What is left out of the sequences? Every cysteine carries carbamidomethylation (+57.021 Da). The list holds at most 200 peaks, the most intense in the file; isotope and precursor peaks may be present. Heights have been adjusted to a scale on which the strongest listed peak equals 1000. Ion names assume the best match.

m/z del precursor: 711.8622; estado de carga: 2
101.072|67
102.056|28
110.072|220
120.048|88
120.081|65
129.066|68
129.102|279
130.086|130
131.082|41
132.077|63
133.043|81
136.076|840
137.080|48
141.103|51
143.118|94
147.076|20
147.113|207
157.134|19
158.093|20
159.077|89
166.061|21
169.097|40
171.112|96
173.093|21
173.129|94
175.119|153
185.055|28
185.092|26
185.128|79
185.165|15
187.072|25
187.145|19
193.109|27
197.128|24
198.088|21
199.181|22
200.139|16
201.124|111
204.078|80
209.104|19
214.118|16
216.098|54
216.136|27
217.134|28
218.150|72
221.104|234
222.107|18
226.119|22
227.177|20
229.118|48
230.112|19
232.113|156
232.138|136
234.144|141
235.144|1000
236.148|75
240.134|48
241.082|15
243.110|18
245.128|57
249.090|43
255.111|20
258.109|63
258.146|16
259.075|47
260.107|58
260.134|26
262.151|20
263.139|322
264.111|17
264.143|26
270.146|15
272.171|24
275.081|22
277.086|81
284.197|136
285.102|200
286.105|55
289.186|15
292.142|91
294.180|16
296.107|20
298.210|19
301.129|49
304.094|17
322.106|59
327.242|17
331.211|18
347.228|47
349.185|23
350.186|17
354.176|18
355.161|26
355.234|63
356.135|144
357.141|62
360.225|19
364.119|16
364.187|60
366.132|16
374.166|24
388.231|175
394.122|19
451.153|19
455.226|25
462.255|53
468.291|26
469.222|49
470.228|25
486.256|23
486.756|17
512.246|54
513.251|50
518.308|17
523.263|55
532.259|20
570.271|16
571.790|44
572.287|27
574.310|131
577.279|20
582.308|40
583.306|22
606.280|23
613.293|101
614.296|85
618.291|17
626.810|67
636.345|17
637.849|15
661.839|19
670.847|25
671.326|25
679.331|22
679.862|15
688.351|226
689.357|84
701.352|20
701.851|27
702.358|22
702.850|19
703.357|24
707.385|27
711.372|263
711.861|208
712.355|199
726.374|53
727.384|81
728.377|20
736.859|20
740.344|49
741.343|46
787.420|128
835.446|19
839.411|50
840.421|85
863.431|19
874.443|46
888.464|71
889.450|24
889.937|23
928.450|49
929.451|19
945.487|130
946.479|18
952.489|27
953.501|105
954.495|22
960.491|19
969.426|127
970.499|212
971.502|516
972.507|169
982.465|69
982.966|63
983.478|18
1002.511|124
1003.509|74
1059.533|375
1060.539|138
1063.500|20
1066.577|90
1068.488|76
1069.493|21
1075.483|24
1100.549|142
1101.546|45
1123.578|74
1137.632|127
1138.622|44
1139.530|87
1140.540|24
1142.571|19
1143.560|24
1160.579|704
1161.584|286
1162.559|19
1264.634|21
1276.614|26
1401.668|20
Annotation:
- 235.144: a2
- 136.076: immonium Y
- 1160.579: y12
- 1059.533: y11
- 263.139: b2
- 1161.584: y12 13C
- 688.351: y6
- 711.861: precursor^2
- 388.231: y4
- 175.119: y1
- 1060.539: y11 13C
- 232.138: y2
- 574.310: y5
- 945.487: y9
- 787.420: y7
- 1002.511: y10
- 201.124: internal VT
- 173.129: internal VT-28
- 159.077: internal TG
- 689.357: y6 13C
- 236.148: a2 13C
- 1003.509: y10 13C
- 888.464: y8
- 364.187: b3
- 245.128: b2-18
- 216.098: internal TGG
- 301.129: internal NW
- 137.080: immonium Y 13C
- 240.134: internal VTG-18
- 571.790: y12-18^2
- 131.082: internal TG-28
- 572.287: y12-18^2 13C
- 264.143: b2 13C
- 671.326: y6-17
- 1075.483: b11-17
- 1143.560: y12-17
- 198.088: internal TGG-18
- 158.093: y1-17
- 1142.571: y12-18
- 331.211: y3
- 618.291: b7-18
- 214.118: internal VN
- 258.146: internal VTG
ID: YVTGGGTVNWGVGR (very strong)
Molecular formula: C63H95N19O19
Mass error: +3.3 ppm
Bonds covered: 12 of 13
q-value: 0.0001
Source protein: Glycosyl transferase, group 2 family protein (MXAN_4719, Q1D392)
Residues: 121-134
Stretches of unproven order: Y1-V2

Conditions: Source species: Myxococcus xanthus DK 1622. Experimental condition: strain: DK1622 derivative. Proteins were digested with trypsin. The peptides were measured on Q Exactive.